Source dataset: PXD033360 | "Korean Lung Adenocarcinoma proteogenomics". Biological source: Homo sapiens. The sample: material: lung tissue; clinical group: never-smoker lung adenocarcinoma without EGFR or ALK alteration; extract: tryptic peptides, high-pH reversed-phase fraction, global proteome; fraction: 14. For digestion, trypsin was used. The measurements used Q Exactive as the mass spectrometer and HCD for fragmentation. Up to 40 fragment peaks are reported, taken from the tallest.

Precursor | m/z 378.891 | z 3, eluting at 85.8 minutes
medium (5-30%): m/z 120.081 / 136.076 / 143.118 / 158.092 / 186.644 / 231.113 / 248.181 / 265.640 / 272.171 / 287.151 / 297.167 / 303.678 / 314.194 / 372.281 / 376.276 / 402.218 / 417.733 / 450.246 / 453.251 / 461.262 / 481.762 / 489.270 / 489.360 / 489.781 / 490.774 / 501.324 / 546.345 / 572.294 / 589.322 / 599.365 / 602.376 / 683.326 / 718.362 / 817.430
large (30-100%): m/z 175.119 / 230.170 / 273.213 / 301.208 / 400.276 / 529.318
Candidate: (tmt)-AVEQFRR 0.95
Modified residues: a TMT 6/10/11-plex tag on the N-terminus
Chemical formula: C47[13C]4H84N15[15N]O13
Species: Homo sapiens
Observed mass: 1133.651 Da
Explained peaks:
* 301.21 = b1
* 175.12 = y1
* 400.28 = b2
* 230.17 = intact tag
* 529.32 = b3
* 273.21 = a1
* 303.68 = y4++
* 372.28 = a2
* 589.32 = y4-NH3
* 461.26 = y3-NH3
* 120.08 = immonium F
* 718.36 = y5-NH3
* 314.19 = y2-NH3
* 158.09 = y1-NH3
* 417.73 = y6++
* 817.43 = y6-NH3
* 501.32 = a3